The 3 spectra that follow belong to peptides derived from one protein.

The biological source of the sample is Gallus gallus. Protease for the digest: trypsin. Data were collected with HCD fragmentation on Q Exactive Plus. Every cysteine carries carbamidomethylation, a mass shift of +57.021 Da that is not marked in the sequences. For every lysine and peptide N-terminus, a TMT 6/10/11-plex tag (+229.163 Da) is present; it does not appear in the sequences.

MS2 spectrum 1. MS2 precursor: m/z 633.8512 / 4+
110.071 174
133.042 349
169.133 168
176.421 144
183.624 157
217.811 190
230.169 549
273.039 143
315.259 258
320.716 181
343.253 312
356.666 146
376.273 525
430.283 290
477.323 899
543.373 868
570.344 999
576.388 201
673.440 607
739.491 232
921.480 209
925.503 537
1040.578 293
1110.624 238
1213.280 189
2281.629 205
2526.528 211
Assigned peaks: {"y1": 376.273, "y2": 477.323, "y3": 576.388, "y4": 673.440, "b1": 343.253, "b2": 430.283, "b3": 543.373, "b5": 739.491, "b8": 1040.578, "a1": 315.259, "imm. C(cam)": 133.042, "whole tag": 230.169}
Sequence: LSLPVDGEVISLCCSPVTK
Match confidence: confident

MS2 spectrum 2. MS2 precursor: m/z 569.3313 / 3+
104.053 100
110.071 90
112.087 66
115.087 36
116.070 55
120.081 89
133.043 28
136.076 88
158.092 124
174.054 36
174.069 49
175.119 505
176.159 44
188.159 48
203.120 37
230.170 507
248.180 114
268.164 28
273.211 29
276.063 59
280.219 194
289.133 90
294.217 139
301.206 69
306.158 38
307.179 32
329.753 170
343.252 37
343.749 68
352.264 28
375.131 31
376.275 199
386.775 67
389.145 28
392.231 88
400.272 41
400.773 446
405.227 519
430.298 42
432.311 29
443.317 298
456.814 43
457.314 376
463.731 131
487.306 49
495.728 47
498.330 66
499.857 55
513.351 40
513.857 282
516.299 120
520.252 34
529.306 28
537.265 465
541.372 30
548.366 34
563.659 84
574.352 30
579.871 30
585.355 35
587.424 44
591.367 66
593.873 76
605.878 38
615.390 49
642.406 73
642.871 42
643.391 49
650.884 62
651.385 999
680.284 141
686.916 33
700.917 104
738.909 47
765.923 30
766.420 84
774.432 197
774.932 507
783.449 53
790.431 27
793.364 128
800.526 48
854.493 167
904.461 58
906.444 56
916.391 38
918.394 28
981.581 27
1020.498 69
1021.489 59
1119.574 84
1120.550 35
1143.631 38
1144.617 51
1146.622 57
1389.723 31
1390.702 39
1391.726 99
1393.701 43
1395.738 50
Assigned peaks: {"y1": 175.119, "y2": 306.158, "y3": 405.227, "y3++": 203.120, "y4": 520.252, "y5": 680.284, "y6": 793.364, "y7": 906.444, "y8": 1020.498, "y9": 1119.574, "b1": 587.424, "b1++": 294.217, "b2++": 343.749, "b3": 800.526, "b3++": 400.773, "b4++": 457.314, "b5++": 513.857, "b6++": 593.873, "b7++": 651.385, "b8++": 700.917, "y1-NH3": 158.092, "y2-NH3": 289.133, "b6-NH3++": 585.355, "b7-NH3++": 642.871, "p-NH3+++": 563.659, "int(CD)": 276.063, "int(CDV)": 375.131, "int(ICD)": 389.145, "imm. M": 104.053, "imm. R-NH3": 112.087, "imm. C(cam)": 133.043, "whole tag": 230.170}
Sequence: KVNLICDVMR
Match confidence: confident

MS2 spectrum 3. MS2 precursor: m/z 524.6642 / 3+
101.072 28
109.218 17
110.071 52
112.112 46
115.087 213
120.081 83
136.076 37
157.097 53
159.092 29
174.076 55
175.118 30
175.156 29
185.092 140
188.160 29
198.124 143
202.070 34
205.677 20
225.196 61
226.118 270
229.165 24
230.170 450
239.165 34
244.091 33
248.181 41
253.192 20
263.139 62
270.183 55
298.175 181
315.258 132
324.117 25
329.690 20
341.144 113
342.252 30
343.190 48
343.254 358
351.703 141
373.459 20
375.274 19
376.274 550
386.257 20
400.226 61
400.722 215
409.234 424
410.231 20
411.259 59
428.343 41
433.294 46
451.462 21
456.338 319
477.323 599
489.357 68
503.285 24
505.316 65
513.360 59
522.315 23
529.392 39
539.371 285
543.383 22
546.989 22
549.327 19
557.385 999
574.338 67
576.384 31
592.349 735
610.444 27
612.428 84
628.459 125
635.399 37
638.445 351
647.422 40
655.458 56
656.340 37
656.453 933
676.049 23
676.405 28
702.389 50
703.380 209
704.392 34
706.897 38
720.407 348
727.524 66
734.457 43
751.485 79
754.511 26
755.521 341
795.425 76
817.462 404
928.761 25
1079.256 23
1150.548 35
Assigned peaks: {"y1": 376.274, "y2": 477.323, "y2++": 239.165, "y3": 592.349, "y4": 720.407, "y5": 817.462, "y5++": 409.234, "b1": 343.254, "b2": 456.338, "b3": 557.385, "b4": 656.453, "b5": 755.521, "y3-H2O": 574.338, "y4-NH3": 703.380, "y4-H2O++": 351.703, "y5-H2O++": 400.226, "y5-NH3++": 400.722, "b3-H2O": 539.371, "b4-H2O": 638.445, "a1": 315.258, "a2": 428.343, "a3": 529.392, "a4": 628.459, "a5": 727.524, "int(PQ-CO)": 198.124, "int(PQ)": 226.118, "int(QD)": 244.091, "int(PQD)": 341.144, "imm. Q": 101.072, "whole tag": 230.170}
Sequence: IITVVPQDTK
Match confidence: confident

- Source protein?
  Elongator complex protein 1 (IKBKAP, A0A8V0Y4F4).

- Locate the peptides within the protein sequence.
  LSLPVDGEVISLCCSPVTK (549-567), IITVVPQDTK (697-706), KVNLICDVMR (816-825).

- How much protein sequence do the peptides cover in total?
  3% (39 of 1334 residues).